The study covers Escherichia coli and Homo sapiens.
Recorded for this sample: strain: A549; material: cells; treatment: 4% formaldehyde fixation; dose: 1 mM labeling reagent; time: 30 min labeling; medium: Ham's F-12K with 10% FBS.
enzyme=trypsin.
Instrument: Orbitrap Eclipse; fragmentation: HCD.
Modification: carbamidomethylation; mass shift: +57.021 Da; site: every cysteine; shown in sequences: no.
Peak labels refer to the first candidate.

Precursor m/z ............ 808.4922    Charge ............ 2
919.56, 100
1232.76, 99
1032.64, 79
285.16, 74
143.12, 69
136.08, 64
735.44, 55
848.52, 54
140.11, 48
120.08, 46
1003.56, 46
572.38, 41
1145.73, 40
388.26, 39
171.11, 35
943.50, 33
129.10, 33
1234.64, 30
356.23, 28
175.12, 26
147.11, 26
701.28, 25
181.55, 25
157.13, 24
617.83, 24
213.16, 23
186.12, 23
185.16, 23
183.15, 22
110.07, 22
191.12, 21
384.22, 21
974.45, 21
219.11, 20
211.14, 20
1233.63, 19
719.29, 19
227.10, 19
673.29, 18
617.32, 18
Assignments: 147.11 y1 +K, 388.26 y3 +GK(prop), 572.38 y4 +K(prop), 735.44 y5 +Y, 848.52 y6 +L, 919.56 y7 +A, 1032.64 y8 +L, 1145.73 y9 +L, 1232.76 y10 +S, 171.11 b2 +VA, 285.16 b3 +N, 384.22 b4 +V, 129.10 y1-H2O, 143.12 a2, 356.23 a4, 136.08 Y immonium
Suggested sequence: VANVSLLALYK(prop)GK(prop)K - 90%
Formula: C76H130N18O20; Monoisotopic mass: 1614.9709 Da; Precursor mass error: -0.6 ppm; Intensity explained: 58%; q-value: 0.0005; Species: Homo sapiens; Precursor neutral mass: 1614.970 Da; Order not shown by the fragments: V1-A2, G12-K13